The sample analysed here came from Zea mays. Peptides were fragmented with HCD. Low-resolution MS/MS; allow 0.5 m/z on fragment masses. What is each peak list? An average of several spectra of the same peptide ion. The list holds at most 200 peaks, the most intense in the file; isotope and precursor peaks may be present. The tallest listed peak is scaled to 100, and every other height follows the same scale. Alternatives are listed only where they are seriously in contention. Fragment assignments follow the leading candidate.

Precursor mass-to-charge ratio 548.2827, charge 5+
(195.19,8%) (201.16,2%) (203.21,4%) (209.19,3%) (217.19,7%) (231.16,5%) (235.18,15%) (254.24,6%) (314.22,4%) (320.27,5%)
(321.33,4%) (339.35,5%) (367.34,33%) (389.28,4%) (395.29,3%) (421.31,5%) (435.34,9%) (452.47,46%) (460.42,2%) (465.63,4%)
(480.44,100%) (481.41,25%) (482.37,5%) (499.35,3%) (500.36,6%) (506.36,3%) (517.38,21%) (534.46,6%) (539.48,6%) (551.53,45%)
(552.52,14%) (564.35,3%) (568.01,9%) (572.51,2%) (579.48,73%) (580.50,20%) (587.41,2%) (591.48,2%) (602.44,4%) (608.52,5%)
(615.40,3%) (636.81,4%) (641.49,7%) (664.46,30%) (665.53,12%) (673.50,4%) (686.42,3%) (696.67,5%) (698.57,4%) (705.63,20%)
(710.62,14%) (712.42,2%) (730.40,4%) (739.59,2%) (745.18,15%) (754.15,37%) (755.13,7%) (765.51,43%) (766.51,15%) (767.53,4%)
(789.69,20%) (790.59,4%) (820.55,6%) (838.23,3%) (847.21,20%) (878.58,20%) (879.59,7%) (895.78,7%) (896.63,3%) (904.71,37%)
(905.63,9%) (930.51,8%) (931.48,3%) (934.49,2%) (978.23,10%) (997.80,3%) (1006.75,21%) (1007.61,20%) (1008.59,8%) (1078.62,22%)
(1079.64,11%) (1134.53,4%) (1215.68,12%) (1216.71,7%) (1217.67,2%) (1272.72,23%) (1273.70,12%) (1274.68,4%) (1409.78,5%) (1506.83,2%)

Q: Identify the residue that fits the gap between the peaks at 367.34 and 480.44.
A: The interval measures 113.10 and matches leucine or isoleucine (L/I), residue mass 113.08.

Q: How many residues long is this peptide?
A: Peptide length = 24 residues.

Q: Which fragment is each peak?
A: 254.24 -> b2, 339.35 -> a3, 367.34 -> b3, 452.47 -> a4, 480.44 -> b4, 481.41 -> b4+i, 499.35 -> y4-18, 500.36 -> y4-17, 517.38 -> y4, 551.53 -> a5, 579.48 -> b5, 580.50 -> b5+i, 608.52 -> y10^2, 664.46 -> y5, 665.53 -> y5+i, 698.57 -> a6, 705.63 -> y12^2, 745.18 -> y13-18^2, 754.15 -> y13^2, 765.51 -> y6, 789.69 -> y14^2, 847.21 -> y15^2, 878.58 -> y7, 879.59 -> y7+i, 904.71 -> y16^2, 978.23 -> y17^2 or b18-18^2, 1006.75 -> y18^2, 1007.61 -> y8, 1008.59 -> y8+i, 1078.62 -> y9, 1079.64 -> y9+i, 1215.68 -> y10, 1216.71 -> y10+i, 1272.72 -> y11, 1273.70 -> y11+i, 1409.78 -> y12, 1506.83 -> y13

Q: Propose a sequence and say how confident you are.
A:
* RPLLVFGFDDAPHGHAEITFENVR | 99%

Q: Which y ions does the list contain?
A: y4, y5, y6, y7, y8, y9, y10, y11, y12, y13, y14, y15, y16 and y18.

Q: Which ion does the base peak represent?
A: m/z 480.44 is identified as b4, representing the first 4 residues (RPLL), charge 1+.